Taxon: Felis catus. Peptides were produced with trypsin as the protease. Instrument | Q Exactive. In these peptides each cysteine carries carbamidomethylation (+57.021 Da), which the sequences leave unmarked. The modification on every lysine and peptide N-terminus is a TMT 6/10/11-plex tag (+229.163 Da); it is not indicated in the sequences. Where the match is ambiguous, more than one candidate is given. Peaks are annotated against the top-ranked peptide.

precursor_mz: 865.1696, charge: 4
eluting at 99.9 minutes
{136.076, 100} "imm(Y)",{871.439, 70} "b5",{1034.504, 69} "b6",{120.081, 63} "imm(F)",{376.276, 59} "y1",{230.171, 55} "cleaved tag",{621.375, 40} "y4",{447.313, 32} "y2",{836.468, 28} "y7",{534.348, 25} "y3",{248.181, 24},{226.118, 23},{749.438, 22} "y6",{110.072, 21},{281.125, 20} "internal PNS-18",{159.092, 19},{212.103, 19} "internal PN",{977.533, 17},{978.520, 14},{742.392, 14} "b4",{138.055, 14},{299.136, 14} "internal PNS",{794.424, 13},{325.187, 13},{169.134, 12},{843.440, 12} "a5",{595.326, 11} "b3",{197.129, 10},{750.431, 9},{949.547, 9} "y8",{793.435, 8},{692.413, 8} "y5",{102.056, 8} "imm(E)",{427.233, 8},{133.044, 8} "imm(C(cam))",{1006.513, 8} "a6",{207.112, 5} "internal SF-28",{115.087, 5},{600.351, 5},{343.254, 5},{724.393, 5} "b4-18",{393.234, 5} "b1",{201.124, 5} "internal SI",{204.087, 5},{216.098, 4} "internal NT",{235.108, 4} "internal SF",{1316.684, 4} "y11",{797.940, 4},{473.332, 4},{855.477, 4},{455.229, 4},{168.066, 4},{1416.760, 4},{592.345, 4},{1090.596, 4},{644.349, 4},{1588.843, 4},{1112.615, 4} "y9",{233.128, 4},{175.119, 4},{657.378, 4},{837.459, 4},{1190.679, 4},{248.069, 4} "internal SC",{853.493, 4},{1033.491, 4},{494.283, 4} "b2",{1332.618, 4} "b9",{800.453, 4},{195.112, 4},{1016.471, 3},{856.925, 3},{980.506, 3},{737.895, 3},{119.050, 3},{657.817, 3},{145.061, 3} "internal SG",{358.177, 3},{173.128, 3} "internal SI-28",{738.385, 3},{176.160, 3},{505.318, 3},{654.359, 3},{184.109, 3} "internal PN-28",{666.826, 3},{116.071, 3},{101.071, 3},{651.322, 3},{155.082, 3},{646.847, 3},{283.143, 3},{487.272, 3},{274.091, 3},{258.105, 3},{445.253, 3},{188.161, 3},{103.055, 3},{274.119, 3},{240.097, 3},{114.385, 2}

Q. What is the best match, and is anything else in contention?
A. YTTFEYPNSISFSCNTGFYLSGASSAK
Match probability: 99%

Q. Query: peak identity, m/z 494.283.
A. The identity of the m/z 494.283 peak is b2: the first 2 residues (YT), charge 1+.

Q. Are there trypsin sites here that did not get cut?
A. None present.

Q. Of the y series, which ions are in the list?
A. y1, y2, y3, y4, y5, y6, y7, y8, y9 and y11.

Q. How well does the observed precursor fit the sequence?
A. Error in ppm: -2.8 (calculated m/z 865.1720).